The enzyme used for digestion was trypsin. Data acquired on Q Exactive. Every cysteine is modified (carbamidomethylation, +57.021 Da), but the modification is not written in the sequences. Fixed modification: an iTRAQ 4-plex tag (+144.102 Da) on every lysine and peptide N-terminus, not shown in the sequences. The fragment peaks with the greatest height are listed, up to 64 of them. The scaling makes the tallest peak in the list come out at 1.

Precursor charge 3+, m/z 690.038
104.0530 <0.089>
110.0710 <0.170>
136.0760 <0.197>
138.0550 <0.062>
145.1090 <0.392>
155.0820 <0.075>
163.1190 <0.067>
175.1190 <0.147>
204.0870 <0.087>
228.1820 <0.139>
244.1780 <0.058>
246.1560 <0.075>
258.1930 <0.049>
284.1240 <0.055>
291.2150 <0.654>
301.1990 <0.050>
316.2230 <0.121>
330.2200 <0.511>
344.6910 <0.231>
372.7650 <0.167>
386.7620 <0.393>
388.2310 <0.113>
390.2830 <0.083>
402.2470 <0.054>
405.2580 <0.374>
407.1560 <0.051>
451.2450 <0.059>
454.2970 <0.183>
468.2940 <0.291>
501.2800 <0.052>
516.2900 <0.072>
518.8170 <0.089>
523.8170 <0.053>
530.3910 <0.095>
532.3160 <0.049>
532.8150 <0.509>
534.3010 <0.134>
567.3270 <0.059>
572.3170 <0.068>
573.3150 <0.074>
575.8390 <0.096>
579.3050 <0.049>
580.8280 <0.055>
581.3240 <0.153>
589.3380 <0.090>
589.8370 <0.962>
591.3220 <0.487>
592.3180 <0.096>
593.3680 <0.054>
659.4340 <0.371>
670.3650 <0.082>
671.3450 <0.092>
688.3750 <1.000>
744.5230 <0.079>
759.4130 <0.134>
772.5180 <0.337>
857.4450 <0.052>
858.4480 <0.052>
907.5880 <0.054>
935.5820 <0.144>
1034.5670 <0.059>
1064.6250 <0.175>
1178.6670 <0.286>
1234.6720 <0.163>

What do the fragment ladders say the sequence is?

In neutral form, the 3+ precursor at m/z 690.038 has a mass of 2067.092 Da.

y series, read from the C-terminus, starting from water plus a proton (19.018):
y1 291.2150: +272.1972 = K(+144.10)
y2 405.2580: +114.0430 = N
y3 534.3010: +129.0430 = E
y4 591.3220: +57.0210 = G
y5 688.3750: +97.0530 = P
y6 759.4130: +71.0380 = A
Gap between the last y ion and the whole peptide (MH+): 1308.69 = residues not identified by this step

The b-ion series, read from the N-terminus, with a start of 1.007 (one proton):
b1 258.1930: +257.1857 = L/I with the terminal +144.10
b2 530.3910: +272.1980 = K(+144.10)
b3 659.4340: +129.0430 = E
b4 772.5180: +113.0840 = L/I
b5 935.5820: +163.0640 = Y
b6 1064.6250: +129.0430 = E
b7 1178.6670: +114.0420 = N

The complement of y 759.4130 lies 131.03 from b 1178.6670: M

The peptide assignment is LKEIYENMAPGENK, for which the calculated mass is 2067.104 Da. The masses do not tell L from I, so that choice is not read from the ladders.

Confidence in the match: 99%
Identified fragments: y1 +K (291.2150), y2 +N (405.2580), y3 +E (534.3010), y4 +G (591.3220), y5 +P (688.3750), y5^2 (344.6910), y6 +A (759.4130), b1 +L (258.1930), b2 +K (530.3910), b3 +E (659.4340), b3^2 (330.2200), b4 +I (772.5180), b4^2 (386.7620), b5 +Y (935.5820), b5^2 (468.2940), b6 +E (1064.6250), b6^2 (532.8150), b7 +N (1178.6670), b7^2 (589.8370), y2-NH3 (388.2310), y3-H2O (516.2900), y4-H2O (573.3150), y5-H2O (670.3650), y5-NH3 (671.3450), b7-H2O^2 (580.8280), b7-NH3^2 (581.3240), a4 (744.5230), a5 (907.5880), internal PG (155.0820), internal PGE (284.1240), internal KE (402.2470), internal YEN (407.1560), imm. M (104.0530), imm. Y (136.0760), whole tag (145.1090)